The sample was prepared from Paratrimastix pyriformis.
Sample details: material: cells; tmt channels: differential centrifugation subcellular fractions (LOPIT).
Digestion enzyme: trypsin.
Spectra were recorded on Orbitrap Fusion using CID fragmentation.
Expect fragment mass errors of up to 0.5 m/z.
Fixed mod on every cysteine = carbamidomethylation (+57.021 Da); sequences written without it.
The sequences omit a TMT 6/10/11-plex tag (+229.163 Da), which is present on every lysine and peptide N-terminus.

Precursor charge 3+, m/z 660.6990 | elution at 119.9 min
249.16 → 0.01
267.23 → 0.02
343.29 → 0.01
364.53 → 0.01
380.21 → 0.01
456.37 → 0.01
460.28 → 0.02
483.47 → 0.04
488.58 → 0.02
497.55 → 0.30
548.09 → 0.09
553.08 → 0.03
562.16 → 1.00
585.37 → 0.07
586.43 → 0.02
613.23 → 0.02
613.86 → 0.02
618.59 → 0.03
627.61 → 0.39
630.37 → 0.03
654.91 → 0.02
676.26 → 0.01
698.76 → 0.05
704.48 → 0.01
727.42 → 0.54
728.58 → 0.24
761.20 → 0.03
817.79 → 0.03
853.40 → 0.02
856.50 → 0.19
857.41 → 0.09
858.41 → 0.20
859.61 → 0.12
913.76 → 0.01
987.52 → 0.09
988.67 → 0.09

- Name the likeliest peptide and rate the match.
  LIEAAEHEMPGLLATR
Conf.: 0.99
Lower-ranked matches: none

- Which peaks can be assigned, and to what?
  b8++ 562.16
y7 or b5 727.42
y11++ or b9++ 627.61
b7++ 497.55
y8 858.41
b6 856.50
y9 987.52
b6 isotope 857.41
b3 585.37
y13++ 698.76
b12++ 761.20
y6 630.37
b3 isotope 586.43
y4 460.28

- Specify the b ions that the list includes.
  b3, b6, b7, b8 and b12.

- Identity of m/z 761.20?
  What appears at m/z 761.20 is b12++, namely the first 12 residues (LIEAAEHEMPGL), charge 2+.

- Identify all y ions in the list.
  y4, y6, y8, y9 and y13.